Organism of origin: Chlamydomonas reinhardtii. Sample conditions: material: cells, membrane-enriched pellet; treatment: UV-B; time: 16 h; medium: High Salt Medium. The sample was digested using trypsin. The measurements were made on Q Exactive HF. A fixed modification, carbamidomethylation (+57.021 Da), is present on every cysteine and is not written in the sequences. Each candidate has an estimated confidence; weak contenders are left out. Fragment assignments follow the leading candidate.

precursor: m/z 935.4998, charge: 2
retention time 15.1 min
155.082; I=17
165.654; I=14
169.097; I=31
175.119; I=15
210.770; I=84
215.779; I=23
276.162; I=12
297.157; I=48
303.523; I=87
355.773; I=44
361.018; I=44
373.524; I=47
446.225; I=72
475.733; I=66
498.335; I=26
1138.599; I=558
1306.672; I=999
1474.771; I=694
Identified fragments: [(175.119, "y1"), (1138.599, "y13"), (1306.672, "y15"), (1474.771, "y17"), (297.157, "b4"), (169.097, "internal-AP")]
Likeliest peptide: GAAPVPAPAPAPAAGANTAAAR (possible)